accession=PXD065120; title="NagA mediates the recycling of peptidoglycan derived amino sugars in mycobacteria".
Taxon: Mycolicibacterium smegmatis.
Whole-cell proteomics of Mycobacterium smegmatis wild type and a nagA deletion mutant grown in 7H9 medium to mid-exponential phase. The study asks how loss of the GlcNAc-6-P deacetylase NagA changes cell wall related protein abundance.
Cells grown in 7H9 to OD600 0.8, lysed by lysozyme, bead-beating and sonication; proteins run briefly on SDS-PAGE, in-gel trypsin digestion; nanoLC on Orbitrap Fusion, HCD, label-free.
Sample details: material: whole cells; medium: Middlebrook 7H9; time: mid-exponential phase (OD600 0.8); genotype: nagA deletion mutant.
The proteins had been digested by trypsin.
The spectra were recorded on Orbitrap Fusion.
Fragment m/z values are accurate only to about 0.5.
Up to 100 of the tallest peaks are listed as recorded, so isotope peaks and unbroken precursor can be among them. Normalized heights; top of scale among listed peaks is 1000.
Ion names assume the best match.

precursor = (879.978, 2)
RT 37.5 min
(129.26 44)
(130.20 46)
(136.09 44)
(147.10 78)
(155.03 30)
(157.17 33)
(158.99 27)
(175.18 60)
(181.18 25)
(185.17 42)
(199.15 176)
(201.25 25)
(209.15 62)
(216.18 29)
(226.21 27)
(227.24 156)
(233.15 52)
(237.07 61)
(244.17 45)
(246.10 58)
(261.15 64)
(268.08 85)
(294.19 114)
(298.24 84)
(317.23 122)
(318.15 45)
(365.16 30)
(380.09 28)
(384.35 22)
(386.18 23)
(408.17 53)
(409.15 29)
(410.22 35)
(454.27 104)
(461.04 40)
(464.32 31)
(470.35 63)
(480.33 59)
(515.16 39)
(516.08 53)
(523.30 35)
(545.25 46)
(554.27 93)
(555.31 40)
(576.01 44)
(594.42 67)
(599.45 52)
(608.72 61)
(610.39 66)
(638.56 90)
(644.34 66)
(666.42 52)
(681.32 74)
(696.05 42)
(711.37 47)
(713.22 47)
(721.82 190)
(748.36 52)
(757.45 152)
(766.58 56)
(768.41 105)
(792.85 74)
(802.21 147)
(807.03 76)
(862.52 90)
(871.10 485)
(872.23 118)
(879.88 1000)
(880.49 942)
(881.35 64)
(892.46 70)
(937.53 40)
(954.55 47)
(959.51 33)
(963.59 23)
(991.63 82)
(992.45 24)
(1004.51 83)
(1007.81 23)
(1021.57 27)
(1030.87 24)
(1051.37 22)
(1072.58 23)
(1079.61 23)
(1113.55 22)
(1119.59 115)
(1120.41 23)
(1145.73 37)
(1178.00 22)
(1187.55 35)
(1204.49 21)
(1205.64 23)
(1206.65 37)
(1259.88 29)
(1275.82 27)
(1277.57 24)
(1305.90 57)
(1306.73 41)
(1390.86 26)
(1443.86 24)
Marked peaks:
mz,ion
147.10,y1 +K
246.10,y2 +V
317.23,y3 +A
454.27,y4 +H
610.39,y6 +GV
681.32,y7 +A
768.41,y8 +S
1004.51,y10 +HV
1119.59,y11 +D
1275.82,y13 +GV
638.56,y13²⁺
696.05,y14²⁺ +D
227.24,b2 +LL
298.24,b3 +A
892.46,b9
991.63,b10 +V
1206.65,b13 +SAG
721.82,b15²⁺ +VH
757.45,b16²⁺ +A
807.03,b17²⁺ +V
1443.86,y15-H2O
209.15,b2-H2O
523.30,b6-H2O
199.15,a2
963.59,a10
871.10,prec-H2O²⁺
992.45,b10 M+1
1120.41,y11 M+1
Sequence: LLAADGVDHVSAGVHAVK
Estimated confidence: 0.99
PTMs: none | Chemical formula: C77H127N23O24 | Theoretical neutral mass: 1757.9424 Da | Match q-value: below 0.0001 | From protein: Modulator of DNA gyrase (MSMEG_4464, A0R0P9) | Residues: 150-167 | Taxon: Mycolicibacterium smegmatis | Residues the ladder does not order: G6-V7